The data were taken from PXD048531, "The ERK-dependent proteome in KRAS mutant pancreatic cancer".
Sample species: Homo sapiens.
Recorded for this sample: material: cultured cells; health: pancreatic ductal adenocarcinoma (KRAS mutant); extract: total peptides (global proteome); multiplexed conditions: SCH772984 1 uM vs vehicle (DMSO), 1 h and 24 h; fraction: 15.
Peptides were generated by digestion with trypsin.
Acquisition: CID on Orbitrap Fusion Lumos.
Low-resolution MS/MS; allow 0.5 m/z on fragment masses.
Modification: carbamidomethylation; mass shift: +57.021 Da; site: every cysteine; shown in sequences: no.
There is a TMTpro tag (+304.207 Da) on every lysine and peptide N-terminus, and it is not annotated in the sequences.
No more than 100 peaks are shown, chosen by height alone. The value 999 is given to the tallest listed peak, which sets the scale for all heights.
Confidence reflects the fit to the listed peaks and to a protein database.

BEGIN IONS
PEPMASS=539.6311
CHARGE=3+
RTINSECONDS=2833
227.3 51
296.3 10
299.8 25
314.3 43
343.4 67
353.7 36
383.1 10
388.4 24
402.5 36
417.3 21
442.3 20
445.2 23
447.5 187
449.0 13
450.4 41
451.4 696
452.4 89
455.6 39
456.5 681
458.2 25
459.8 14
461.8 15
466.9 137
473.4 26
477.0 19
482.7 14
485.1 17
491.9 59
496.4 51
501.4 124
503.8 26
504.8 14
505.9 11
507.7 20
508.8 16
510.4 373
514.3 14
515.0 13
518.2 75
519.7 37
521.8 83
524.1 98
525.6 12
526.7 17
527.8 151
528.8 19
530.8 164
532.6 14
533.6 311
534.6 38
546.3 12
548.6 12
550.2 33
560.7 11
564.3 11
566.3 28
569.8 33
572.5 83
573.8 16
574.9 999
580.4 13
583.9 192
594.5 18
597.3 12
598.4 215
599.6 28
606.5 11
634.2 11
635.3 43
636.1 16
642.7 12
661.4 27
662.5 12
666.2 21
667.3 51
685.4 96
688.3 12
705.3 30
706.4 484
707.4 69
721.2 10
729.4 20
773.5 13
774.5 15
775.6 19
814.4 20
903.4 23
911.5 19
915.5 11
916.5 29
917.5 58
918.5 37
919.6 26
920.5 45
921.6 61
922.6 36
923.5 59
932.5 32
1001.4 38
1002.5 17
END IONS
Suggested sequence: DTNAPESFK (0.99)
Molecular formula: C59[13C]14H115N13[15N]4O23 | Error: +0.7 ppm | Bonds covered: 5 of 8 | Protein match: Thyroid receptor-interacting protein 11 (TRIP11, Q15643) | Order not fixed by the main ion series: D1-N3, P5-E6
Ions assigned: 574.9 is b8-H2O(2+), 451.4 is y1, 456.5 is y5(2+), 706.4 is b4, 510.4 is b7(2+), 533.6 is p-H2O(3+), 598.4 is y2, 583.9 is b8(2+), 447.5 is y5-H2O(2+), 466.9 is b6(2+), 501.4 is b7-H2O(2+), 685.4 is y3, 452.4 is y1 13C, 707.4 is b4 13C, 491.9 is y6(2+), 353.7 is b4(2+), 932.5 is b6